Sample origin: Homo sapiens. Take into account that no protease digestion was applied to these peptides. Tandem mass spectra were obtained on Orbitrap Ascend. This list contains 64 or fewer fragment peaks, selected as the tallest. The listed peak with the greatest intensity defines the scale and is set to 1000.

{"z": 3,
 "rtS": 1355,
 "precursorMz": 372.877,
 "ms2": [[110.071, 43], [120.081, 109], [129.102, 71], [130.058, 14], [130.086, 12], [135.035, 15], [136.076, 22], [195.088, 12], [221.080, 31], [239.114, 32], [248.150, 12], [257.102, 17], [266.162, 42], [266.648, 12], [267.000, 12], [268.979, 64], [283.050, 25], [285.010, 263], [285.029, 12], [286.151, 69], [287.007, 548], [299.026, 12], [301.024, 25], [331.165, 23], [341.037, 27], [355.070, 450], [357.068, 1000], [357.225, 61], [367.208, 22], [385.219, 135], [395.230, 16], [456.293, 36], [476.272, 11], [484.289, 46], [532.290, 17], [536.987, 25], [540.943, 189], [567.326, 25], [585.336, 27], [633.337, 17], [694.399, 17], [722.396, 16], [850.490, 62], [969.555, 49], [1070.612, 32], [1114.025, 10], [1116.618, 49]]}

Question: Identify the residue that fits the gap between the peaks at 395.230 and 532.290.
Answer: With a residue mass of 137.059, histidine (H) matches the gap of 137.060.

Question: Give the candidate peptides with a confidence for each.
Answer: REVVTHKTF
How sure: very strong, 99%
Not ruled out: n/a

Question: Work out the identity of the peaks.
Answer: 110.071 imm. H, 120.081 imm. F, 266.648 y4++, 286.151 b2, 357.225 a3, 385.219 b3, 395.230 y3, 456.293 a4, 476.272 b8++, 484.289 b4, 532.290 y4, 567.326 b5-H2O, 585.336 b5, 633.337 y5, 694.399 a6, 722.396 b6, 850.490 b7, 1116.618 precursor

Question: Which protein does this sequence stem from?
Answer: tRNA endonuclease ANKZF1 (ANKZF1, Q9H8Y5), residues 225 to 233.

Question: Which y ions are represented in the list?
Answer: y3, y4 and y5.